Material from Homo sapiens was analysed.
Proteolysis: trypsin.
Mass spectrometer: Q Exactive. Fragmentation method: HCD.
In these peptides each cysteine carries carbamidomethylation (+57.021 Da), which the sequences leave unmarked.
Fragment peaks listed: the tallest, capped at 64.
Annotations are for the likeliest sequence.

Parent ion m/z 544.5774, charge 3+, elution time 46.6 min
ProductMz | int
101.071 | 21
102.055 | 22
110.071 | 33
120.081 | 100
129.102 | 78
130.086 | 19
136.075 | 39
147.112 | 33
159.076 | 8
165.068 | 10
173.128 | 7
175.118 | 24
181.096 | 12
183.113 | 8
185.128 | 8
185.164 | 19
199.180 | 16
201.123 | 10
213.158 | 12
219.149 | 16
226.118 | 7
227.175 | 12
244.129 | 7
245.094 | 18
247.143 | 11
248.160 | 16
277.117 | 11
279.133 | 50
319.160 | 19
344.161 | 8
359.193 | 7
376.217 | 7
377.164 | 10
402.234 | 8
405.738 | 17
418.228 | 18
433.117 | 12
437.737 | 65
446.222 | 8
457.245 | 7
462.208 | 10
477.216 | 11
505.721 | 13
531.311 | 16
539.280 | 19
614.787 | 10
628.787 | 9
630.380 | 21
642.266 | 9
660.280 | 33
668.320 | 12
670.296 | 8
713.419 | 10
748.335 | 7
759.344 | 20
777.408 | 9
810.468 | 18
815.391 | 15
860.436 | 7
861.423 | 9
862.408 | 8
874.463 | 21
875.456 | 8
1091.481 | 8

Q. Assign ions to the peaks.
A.
  101.071 Q immonium
  102.055 E immonium
  110.071 H immonium
  120.081 F immonium
  129.102 y1-18
  130.086 y1-17
  136.075 Y immonium
  147.112 y1
  248.160 y2
  359.193 y3-17
  376.217 y3
  477.216 b4-64
  539.280 y4
  614.787 y9^2
  668.320 y5
  670.296 y10-17^2
  815.391 y6

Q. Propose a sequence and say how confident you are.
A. M(+15.99)QQHFEFEYQTK - 0.99

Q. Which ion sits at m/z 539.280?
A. m/z 539.280 = y4; the last 4 residues (YQTK), charge 1+.

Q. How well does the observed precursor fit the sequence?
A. The calculated m/z equals 544.5768; accordingly, the error equals +1.1 ppm.

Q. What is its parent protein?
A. Asparagine synthetase [glutamine-hydrolyzing] (ASNS, P08243), residues 84 to 95.